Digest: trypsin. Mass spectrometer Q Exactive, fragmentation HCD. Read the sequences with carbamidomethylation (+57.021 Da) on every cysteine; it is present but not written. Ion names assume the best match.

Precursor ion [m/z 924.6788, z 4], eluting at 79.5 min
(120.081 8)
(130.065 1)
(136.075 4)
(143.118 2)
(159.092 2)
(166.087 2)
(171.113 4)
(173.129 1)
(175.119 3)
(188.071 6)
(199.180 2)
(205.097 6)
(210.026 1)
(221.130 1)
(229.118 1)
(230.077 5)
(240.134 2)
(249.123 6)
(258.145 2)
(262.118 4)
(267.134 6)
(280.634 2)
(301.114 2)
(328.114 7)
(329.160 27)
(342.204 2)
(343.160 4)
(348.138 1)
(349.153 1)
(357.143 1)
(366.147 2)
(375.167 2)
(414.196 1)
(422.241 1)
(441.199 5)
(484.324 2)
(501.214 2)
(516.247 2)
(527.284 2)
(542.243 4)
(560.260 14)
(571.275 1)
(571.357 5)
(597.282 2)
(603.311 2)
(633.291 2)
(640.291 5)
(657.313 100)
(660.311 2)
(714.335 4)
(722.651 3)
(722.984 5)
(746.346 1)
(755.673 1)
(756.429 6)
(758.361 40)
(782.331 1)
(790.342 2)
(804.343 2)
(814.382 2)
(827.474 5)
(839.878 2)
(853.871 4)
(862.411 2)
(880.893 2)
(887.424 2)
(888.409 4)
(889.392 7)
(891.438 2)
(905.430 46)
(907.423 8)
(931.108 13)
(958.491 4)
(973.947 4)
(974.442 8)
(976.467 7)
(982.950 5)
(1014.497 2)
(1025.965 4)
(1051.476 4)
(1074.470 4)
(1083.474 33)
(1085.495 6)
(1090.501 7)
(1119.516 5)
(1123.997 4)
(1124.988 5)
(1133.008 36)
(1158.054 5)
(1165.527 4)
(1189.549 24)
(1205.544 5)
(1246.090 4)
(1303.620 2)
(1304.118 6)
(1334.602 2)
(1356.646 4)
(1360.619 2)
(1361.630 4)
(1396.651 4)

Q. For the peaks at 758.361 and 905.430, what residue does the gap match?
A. The gap comes to 147.069. The residue that fits is phenylalanine (F), residue mass 147.068.

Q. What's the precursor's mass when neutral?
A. It comes to 3694.686 Da, via (m/z − 1.00728) × 4.

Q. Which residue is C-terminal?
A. Arginine [R].

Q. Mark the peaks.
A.
ion	m/z
y1	175.12
y4	560.26
y4++	280.63
y5	657.31
y5++	329.16
y6	758.36
y7	905.43
y8	976.47
y9	1090.50
y10	1205.54
b3	366.15
b14++	804.34
b15++	853.87
b16++	889.39
b19++	1025.97
b20++	1083.47
b20+++	722.65
b21++	1133.01
b21+++	755.67
b22++	1189.55
b23++	1246.09
b25++	1360.62
b25+++	907.42
y5-NH3	640.29
y7-H2O	887.42
y7-NH3	888.41
b3-H2O	348.14
b20-H2O++	1074.47
b21-H2O++	1124.00
internal-VA-CO	143.12
internal-VA	171.11
internal-FT-CO	221.13
internal-LD	229.12
internal-DN	230.08
internal-VAS-H2O	240.13
internal-FT	249.12
internal-VAS	258.15
internal-DNA	301.11
internal-LLD	342.20
internal-LDN	343.16
internal-LDNA	414.20
immonium F	120.08
immonium Y	136.08
b20+++ isotope	722.98

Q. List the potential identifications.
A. MSFASNLNHYGM(+15.99)THVASVSDVLLDNAFTPPCQR, probability 98%

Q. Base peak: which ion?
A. mz=657.313; ion=y5; description=the last 5 residues (PPCQR), charge 1+

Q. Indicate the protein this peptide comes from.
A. Acetyl-CoA carboxylase 1 (Acaca, Q5SWU9), residues 1199 to 1231.